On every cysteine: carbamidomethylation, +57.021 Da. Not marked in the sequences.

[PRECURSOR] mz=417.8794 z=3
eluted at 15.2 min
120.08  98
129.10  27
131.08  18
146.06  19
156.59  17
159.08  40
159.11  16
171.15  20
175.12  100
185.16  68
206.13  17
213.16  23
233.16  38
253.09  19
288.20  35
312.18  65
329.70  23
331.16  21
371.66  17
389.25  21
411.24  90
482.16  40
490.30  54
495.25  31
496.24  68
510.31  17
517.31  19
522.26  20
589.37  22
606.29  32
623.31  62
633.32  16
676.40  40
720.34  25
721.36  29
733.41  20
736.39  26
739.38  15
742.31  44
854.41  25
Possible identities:
* FIHDNDVVHR | secure
Elemental formula: C55H82N18O16
Mass error: +0.6 ppm
Intensity explained: 50%
Bonds covered: 7 of 9
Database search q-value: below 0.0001
Source protein: Serine/threonine-protein kinase chk-1 (chk-1, Q9N3Z3)
Location: 140-149
Protein's organism: Caenorhabditis elegans
Matched peaks:
- y1, 175.12
- imm. F, 120.08
- y3, 411.24
- y8²⁺, 496.24
- y2, 312.18
- b6, 742.31
- int HDND, 482.16
- a2, 233.16
- y7, 854.41
- y8³⁺, 331.16
- int HD, 253.09
- y4, 510.31
- y2²⁺, 156.59
- y3²⁺, 206.13
- b6²⁺, 371.66
- y6, 739.38

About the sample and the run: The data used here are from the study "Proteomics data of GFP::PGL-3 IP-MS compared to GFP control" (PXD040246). The biological source of the sample is Caenorhabditis elegans. The sample: material: embryos; treatment: heat stress (26 °C); extract: GFP-Trap immunoprecipitation. Digestion protease: trypsin. Data were collected with HCD fragmentation on Orbitrap Exploris 480.